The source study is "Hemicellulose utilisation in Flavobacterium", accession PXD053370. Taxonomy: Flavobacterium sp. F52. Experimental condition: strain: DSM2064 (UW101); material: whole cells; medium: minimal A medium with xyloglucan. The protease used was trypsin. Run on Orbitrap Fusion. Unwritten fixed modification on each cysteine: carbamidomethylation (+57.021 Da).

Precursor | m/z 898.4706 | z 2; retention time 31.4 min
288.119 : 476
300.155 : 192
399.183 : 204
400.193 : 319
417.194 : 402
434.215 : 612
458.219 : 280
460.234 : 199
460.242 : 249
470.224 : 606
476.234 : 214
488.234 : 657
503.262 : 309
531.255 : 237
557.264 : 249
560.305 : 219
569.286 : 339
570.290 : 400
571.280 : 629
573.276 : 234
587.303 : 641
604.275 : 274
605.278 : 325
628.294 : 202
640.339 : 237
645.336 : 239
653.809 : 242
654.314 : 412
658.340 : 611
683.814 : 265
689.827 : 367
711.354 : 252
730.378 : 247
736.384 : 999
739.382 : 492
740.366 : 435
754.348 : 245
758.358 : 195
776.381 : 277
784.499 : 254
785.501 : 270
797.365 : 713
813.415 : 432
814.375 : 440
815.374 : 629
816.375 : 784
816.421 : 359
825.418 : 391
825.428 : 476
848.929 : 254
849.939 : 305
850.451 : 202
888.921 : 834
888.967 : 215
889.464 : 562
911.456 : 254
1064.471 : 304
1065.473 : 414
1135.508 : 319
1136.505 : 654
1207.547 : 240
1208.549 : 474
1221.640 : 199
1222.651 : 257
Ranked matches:
1) FPNATLQIGDGDHIAVK, strong, 90%
Molecular formula: C80H126N22O25; Calculated mass: 1794.9264 Da; Precursor mass error: +0.1 ppm; Explained intensity: 12%; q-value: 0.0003; Measured neutral mass: 1794.927 Da
Marked peaks: {"503.262": "a5", "531.255": "b5", "683.814": "b13 2+", "740.366": "b14 2+", "816.421": "b16-H2O 2+", "825.418": "b16 2+", "889.464": "prec-H2O 2+", "911.456": "y9"}
Likely co-fragmented peptide: SLSEAVAASYGWHGAMR (2+), giving b4 417.194, y4 434.215, b5 488.234, y5 571.280, b6 587.303, b7 658.340, y7 814.375, y9 1064.471, y10 1135.508